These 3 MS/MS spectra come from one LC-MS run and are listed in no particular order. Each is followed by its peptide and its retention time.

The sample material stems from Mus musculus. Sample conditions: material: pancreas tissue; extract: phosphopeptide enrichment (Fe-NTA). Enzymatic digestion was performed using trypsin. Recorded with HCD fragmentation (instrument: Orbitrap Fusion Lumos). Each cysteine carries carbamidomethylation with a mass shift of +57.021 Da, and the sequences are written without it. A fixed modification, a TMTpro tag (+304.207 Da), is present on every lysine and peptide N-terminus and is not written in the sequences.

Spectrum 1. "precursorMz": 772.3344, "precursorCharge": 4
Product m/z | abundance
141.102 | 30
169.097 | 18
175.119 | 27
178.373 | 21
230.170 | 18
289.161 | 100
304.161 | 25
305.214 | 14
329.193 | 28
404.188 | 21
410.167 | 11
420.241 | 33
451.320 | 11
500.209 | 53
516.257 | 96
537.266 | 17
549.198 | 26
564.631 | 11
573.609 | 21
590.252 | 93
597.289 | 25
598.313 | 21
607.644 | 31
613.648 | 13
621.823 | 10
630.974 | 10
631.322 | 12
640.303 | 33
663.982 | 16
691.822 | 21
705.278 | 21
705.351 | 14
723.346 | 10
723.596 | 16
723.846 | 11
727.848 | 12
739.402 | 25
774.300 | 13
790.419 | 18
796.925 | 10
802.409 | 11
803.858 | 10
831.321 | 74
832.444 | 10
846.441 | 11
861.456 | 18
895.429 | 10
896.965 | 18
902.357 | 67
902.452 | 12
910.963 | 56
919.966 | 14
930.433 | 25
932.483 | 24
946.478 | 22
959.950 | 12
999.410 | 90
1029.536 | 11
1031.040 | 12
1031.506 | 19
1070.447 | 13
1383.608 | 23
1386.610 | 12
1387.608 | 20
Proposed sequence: DGAERES[+79.9663]PRPPAAAEAPAGS[+79.9663]DGEDGGR - 0.99
Peak annotations: 141.102 is int. PA-CO; 169.097 is int. PA; 175.119 is y1; 289.161 is y3; 305.214 is whole tag; 404.188 is y4; 420.241 is b1; 500.209 is y11-H3PO4^2; 516.257 is b7-H3PO4^2; 537.266 is int. PPAAAE; 549.198 is y11^2; 573.609 is b13^3; 590.252 is y6; 597.289 is b14^3; 640.303 is b15^3; 663.982 is b16^3; 691.822 is b9^2; 705.278 is y7; 774.300 is y8-H3PO4; 803.858 is y18-H3PO4^2; 831.321 is y9-H3PO4; 846.441 is b14-H3PO4^2; 895.429 is b14^2; 902.357 is y10-H3PO4; 910.963 is b15-H3PO4^2; 930.433 is y20-H3PO4^2; 946.478 is b16-H3PO4^2; 959.950 is b15^2; 999.410 is y11-H3PO4; 1031.506 is b7-H3PO4; 1070.447 is y12-H3PO4
RT (min): 49.0

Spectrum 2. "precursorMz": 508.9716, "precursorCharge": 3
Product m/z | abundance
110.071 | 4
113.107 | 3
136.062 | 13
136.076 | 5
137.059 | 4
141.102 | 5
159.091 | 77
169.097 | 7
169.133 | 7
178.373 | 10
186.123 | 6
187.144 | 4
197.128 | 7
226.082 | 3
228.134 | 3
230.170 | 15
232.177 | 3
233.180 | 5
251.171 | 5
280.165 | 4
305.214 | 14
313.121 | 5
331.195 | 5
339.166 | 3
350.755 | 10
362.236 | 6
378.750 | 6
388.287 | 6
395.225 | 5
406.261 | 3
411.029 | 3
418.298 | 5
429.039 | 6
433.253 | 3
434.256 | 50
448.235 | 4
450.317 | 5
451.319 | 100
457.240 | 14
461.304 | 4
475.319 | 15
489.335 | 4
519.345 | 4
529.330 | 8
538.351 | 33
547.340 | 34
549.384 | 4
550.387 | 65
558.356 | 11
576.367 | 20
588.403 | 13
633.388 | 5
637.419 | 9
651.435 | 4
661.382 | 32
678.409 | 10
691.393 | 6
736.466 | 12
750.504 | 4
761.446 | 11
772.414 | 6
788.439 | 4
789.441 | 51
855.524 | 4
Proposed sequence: EINQWVK - 0.99
Peak annotations: 159.091 is W immonium; 228.134 is int. IN; 305.214 is whole tag; 406.261 is a1; 434.256 is b1; 451.319 is y1; 519.345 is a2; 529.330 is b2-H2O; 547.340 is b2; 550.387 is y2; 633.388 is a3; 661.382 is b3; 736.466 is y3; 761.446 is a4; 772.414 is b4-NH3; 789.441 is b4
RT (min): 97.4

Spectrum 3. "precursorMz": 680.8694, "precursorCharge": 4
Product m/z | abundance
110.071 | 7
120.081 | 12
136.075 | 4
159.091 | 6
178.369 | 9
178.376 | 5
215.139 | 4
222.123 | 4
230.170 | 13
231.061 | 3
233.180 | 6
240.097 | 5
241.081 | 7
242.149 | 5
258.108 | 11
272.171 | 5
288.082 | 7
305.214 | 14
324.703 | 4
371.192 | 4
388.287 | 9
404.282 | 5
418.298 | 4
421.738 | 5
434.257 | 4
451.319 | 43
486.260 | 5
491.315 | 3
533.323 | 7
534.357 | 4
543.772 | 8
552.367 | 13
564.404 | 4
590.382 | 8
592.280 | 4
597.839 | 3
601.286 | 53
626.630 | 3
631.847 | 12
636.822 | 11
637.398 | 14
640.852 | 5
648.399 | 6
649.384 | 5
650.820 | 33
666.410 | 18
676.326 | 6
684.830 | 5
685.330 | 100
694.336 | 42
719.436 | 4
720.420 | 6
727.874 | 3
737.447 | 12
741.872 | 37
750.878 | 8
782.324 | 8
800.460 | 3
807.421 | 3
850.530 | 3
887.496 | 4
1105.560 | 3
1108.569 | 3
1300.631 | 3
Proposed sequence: VSVHDEDDVSLIQELANTK - 0.99
Peak annotations: 110.071 is H immonium; 231.061 is int. DD; 240.097 is int. QE-H2O; 242.149 is int. IQ; 258.108 is int. QE; 305.214 is whole tag; 324.703 is y3-H2O^2; 371.192 is int. IQE; 404.282 is b1; 421.738 is b5^2; 451.319 is y1; 486.260 is b6^2; 491.315 is b2; 534.357 is y2-H2O; 543.772 is b7^2; 552.367 is y2; 590.382 is b3; 592.280 is b8-H2O^2; 601.286 is b8^2; 648.399 is y3-H2O; 649.384 is y3-NH3; 650.820 is b9^2; 666.410 is y3; 685.330 is b10-H2O^2; 694.336 is b10^2; 719.436 is y4-H2O; 720.420 is y4-NH3; 737.447 is y4; 741.872 is b11-H2O^2; 750.878 is b11^2; 807.421 is b12^2; 850.530 is y5; 1300.631 is b9
RT (min): 134.8